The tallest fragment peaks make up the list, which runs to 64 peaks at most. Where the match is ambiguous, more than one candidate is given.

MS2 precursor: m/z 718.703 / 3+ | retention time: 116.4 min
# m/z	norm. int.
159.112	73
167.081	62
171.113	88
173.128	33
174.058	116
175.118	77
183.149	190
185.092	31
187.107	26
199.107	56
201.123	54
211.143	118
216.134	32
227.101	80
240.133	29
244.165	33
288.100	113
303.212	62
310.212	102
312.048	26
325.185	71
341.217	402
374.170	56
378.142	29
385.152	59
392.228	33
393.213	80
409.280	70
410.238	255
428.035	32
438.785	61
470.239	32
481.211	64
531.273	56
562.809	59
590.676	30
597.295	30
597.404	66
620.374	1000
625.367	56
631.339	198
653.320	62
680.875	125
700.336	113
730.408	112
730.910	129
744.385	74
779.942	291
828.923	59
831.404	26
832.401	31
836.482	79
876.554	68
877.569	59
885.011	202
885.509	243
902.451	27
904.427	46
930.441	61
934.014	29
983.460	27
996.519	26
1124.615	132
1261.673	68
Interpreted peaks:
m/z 303.212: y2 +RK
m/z 828.923: y16++
m/z 934.014: y18++ +PI
m/z 174.058: b1 +[Acetyl]-M
m/z 288.100: b2 +N
m/z 385.152: b3 +P
m/z 597.295: b5 +IV
m/z 1124.615: y12-H3PO4
m/z 562.809: y12-H3PO4++
m/z 1261.673: y13-H3PO4
m/z 631.339: y13-H3PO4++
m/z 680.875: y14-H3PO4++
m/z 730.408: y15-H3PO4++
m/z 779.942: y16-H3PO4++
m/z 836.482: y17-H3PO4++
m/z 885.011: y18-H3PO4++
m/z 481.211: b4-NH3
m/z 310.212: int. PIV
m/z 325.185: int. NPI
m/z 378.142: int. PIS[Phospho]
m/z 409.280: int. PIVV
m/z 730.910: y15-H3PO4++ isotope
m/z 885.509: y18-H3PO4++ isotope
Hits:
1) [Acetyl]-MNPIVVVHGGGAGPIS[Phospho]KDRK, probability 0.90
Modifications: acetylation on the N-terminus and phosphorylation on S16; Chemical formula: C90H153N28O29PS; Share of listed intensity explained: 39%; Bonds covered: 6 of 19; Neutral mass: 2153.087 Da

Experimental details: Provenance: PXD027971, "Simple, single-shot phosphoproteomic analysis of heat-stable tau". Organisms in this study: Macaca mulatta and Rattus norvegicus. Sample conditions: material: dorsolateral prefrontal cortex; time: 28.6 years of age; age group: aged; extract: heat-stable fraction, TiO2 phosphopeptide enrichment. Cleavage enzyme: trypsin. Recorded on Q Exactive.